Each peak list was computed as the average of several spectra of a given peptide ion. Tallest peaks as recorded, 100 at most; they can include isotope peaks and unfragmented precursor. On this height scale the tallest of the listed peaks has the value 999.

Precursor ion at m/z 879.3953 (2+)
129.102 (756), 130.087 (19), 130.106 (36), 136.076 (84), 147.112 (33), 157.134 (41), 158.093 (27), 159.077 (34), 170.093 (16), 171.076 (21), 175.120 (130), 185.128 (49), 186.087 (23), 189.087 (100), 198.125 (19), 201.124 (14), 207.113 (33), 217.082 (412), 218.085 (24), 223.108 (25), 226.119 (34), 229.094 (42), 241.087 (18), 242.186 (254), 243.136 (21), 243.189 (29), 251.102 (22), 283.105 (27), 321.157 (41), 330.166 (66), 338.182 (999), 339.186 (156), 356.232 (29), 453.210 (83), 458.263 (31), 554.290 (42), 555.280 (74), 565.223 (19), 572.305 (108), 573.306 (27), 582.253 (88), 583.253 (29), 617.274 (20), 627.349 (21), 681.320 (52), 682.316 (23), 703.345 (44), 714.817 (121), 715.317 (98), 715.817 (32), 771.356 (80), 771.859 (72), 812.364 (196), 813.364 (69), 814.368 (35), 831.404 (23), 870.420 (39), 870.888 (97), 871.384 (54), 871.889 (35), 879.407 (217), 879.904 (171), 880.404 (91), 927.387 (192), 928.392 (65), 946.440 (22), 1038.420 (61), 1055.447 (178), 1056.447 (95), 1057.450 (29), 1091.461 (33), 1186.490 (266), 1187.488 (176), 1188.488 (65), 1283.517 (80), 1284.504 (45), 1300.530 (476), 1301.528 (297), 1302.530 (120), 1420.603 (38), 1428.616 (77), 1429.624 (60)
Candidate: SELKNMQDMVEDYR, probability 99%
Calculated mass: 1756.7760 Da
Cleavages seen: 12 of 13
Source protein: Keratin, type II cytoskeletal 1 (KRT1, P04264)
Position in protein: 254-267
Protein's organism: Homo sapiens
Stretches of unproven order: S1-E2
Fragment ions:
mz,ion
175.120,y1
338.182,y2
453.210,y3
582.253,y4
681.320,y5
812.364,y6
927.387,y7
1055.447,y8
1186.490,y9
1300.530,y10
1428.616,y11
714.817,y11^2
771.356,y12^2
217.082,b2
330.166,b3
458.263,b4
572.305,b5
703.345,b6
831.404,b7
1420.603,b12
158.093,y1-NH3
321.157,y2-NH3
565.223,y4-NH3
1038.420,y8-NH3
554.290,b5-H2O
555.280,b5-NH3
189.087,a2
870.888,precursor-NH3^2
879.407,precursor^2
242.186,int LK
243.136,int EL
356.232,int LKN
136.076,Imm-Y
218.085,b2 iso1
243.189,int LK iso1
339.186,y2 iso1
573.306,b5 iso1
583.253,y4 iso1
682.316,y5 iso1
715.317,y11^2 iso1
715.817,y11^2 iso2
771.859,y12^2 iso1
813.364,y6 iso1
814.368,y6 iso2
871.384,precursor-NH3^2 iso1
871.889,precursor-NH3^2 iso2
879.904,precursor^2 iso1
880.404,precursor^2 iso2
928.392,y7 iso1
1056.447,y8 iso1
1057.450,y8 iso2
1187.488,y9 iso1
1188.488,y9 iso2
1301.528,y10 iso1
1302.530,y10 iso2
1429.624,y11 iso1

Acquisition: This one is from Homo sapiens. Precursor fragmentation: HCD.